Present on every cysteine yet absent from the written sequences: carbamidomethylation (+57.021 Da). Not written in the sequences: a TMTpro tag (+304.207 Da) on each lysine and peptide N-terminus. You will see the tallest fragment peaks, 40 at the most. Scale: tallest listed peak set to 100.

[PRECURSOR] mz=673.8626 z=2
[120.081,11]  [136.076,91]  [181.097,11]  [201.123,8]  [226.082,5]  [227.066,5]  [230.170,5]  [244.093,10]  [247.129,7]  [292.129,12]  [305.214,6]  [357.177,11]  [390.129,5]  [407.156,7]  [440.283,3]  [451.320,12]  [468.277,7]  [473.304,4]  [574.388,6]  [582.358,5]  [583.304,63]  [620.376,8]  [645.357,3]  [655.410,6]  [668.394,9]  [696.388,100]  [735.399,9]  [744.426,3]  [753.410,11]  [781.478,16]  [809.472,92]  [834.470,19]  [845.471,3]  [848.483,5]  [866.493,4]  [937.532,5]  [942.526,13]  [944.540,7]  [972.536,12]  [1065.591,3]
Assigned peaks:
m/z 247.13: y2 +DI
m/z 468.28: b1 +Y
m/z 583.30: b2 +D
m/z 696.39: b3 +L
m/z 809.47: b4 +L
m/z 972.54: b5 +Y
m/z 357.18: y3-H2O
m/z 440.28: a1
m/z 668.39: a3
m/z 781.48: a4
m/z 944.54: a5
m/z 244.09: internal-QD
m/z 292.13: internal-YQ
m/z 407.16: internal-YQD
m/z 136.08: imm(Y)
m/z 305.21: tag ion
Possible identities:
- YDLLYQDI	99%
Mods: only the fixed ones; Molecular formula: C57[13C]7H96N10[15N]2O19; Calculated mass: 1345.7090 Da; Mass error: +1.2 ppm; Backbone bonds with an ion: 6 of 7; Source protein: Thioredoxin-like protein (Txnl4b, A0ABK0LW60); Position in protein: 156-163; Protein's organism: Rattus norvegicus; Order not fixed by the main ion series: D7-I8

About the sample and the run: The sample material stems from Rattus norvegicus. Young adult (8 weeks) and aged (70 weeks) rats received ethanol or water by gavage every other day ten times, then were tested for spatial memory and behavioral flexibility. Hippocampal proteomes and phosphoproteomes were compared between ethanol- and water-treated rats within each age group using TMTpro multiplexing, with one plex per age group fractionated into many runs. The sample: material: hippocampus; time: young adult (8 weeks old at start); tmt mix: ethanol gavage and water gavage rats; fraction: 21. enzyme=trypsin. Acquisition instrument: Q Exactive HF.